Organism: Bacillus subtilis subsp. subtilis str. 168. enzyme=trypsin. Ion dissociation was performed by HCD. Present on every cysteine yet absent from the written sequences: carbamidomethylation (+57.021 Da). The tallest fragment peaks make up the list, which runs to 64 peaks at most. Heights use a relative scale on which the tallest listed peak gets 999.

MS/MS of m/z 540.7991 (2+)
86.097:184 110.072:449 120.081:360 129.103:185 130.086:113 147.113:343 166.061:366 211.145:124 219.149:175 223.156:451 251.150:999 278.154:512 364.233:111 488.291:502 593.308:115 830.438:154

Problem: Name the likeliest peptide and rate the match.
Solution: LHINDPIMK (near certain)

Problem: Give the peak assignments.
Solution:
86.097,immonium L/I
110.072,immonium H
129.103,y1-H2O
130.086,y1-NH3
147.113,y1
211.145,int PI
223.156,a2
251.150,b2
278.154,y2
364.233,b3
488.291,y4
593.308,b5
830.438,y7

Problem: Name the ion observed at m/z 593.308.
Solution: The ion observed at m/z 593.308 is b5. It represents the first 5 residues (LHIND), charge 1+.

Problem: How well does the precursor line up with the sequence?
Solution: Theory gives m/z 540.7972; the error is then +3.6 ppm.

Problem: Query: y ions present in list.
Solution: y1, y2, y4 and y7.

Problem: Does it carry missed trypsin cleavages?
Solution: Missed cleavages: none.